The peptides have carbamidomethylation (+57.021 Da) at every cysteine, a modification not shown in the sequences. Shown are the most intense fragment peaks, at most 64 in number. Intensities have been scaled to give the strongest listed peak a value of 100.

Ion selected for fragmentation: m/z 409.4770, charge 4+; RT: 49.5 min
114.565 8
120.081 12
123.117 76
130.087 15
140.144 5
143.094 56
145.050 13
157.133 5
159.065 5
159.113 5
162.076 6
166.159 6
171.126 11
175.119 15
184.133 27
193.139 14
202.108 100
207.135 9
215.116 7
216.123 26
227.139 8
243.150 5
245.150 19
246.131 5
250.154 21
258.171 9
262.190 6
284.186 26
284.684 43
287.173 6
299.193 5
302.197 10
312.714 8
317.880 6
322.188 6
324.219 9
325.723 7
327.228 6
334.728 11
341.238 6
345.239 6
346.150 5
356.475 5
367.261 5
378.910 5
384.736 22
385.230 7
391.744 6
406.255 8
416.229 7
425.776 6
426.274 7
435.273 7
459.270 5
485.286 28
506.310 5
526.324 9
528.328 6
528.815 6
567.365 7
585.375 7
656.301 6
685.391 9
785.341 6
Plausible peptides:
1. ALRPLSVLEDEAGHK - 0.60
Observed mass: 1633.879 Da
Explained peaks:
114.565 8 ?
120.081 12 ?
123.117 76 ?
130.087 15 y1-NH3
140.144 5 ?
143.094 56 ?
145.050 13 ?
157.133 5 a2
159.065 5 ?
159.113 5 ?
162.076 6 ?
166.159 6 ?
171.126 11 ?
175.119 15 ?
184.133 27 ?
193.139 14 ?
202.108 100 ?
207.135 9 ?
215.116 7 ?
216.123 26 ?
227.139 8 ?
243.150 5 ?
245.150 19 ?
246.131 5 ?
250.154 21 ?
258.171 9 ?
262.190 6 ?
284.186 26 ?
284.684 43 ?
287.173 6 ?
299.193 5 ?
302.197 10 ?
312.714 8 ?
317.880 6 ?
322.188 6 ?
324.219 9 ?
325.723 7 ?
327.228 6 ?
334.728 11 ?
341.238 6 ?
345.239 6 ?
346.150 5 ?
356.475 5 ?
367.261 5 ?
378.910 5 ?
384.736 22 ?
385.230 7 ?
391.744 6 ?
406.255 8 ?
416.229 7 ?
425.776 6 b8^2
426.274 7 b8^2 isotope
435.273 7 ?
459.270 5 ?
485.286 28 ?
506.310 5 ?
526.324 9 ?
528.328 6 ?
528.815 6 ?
567.365 7 ?
585.375 7 ?
656.301 6 y6
685.391 9 ?
785.341 6 y7

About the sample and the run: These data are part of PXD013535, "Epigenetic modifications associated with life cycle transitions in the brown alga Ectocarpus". The sample material stems from Ectocarpus siliculosus. Conditions of this sample: strain: Ec32; material: histones from isolated nuclei; extract: acid-extracted histones, SDS-PAGE gel band, protease digest. Proteins were cut into peptides with trypsin. Fragmentation by HCD; spectra measured on Q Exactive HF-X.